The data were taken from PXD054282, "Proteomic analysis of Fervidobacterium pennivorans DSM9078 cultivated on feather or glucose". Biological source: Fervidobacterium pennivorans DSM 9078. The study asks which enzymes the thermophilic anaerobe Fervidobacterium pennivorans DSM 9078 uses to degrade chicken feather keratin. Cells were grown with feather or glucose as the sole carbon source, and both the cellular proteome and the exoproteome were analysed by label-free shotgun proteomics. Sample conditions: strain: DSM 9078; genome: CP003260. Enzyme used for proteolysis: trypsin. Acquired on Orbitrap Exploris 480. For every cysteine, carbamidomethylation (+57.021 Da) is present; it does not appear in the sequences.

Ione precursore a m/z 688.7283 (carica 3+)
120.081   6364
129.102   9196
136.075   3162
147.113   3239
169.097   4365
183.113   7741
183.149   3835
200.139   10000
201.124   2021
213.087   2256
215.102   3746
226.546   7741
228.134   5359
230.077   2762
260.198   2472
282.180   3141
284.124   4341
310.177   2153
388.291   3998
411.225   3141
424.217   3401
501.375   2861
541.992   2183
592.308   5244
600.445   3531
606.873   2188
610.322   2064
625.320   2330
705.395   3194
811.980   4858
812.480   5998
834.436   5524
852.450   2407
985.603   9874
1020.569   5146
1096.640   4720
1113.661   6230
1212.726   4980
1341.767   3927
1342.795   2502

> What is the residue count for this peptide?
Its length is 19 residues.

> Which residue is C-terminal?
K = lysine.

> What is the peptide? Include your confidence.
1. QVVDPAIEVQGDNVVIKLK	0.99

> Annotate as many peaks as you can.
129.102 (y1-H2O+); 147.113 (y1+); 169.097 (int(PA)); 200.139 (a2+); 213.087 (int(DP)); 215.102 (int(VD)); 228.134 (b2+); 230.077 (int(DN)); 260.198 (y2+); 282.180 (int(PAI)); 284.124 (int(DPA)); 310.177 (b3-NH3+); 388.291 (y3+); 411.225 (int(VVDP)); 424.217 (b4-H2O+); 501.375 (y4+); 592.308 (b6-H2O+); 600.445 (y5+); 606.873 (y11++); 610.322 (b6+); 705.395 (b7-H2O+); 811.980 (y15++); 812.480 (y15++ M+1); 834.436 (b8-H2O+); 852.450 (b8+); 985.603 (y9+); 1096.640 (y10-NH3+); 1113.661 (y10+); 1212.726 (y11+); 1341.767 (y12+)

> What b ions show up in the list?
b2, b6 and b8.

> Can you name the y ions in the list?
y1, y2, y3, y4, y5, y9, y10, y11, y12 and y15.

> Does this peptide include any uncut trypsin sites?
1 skipped, after K17.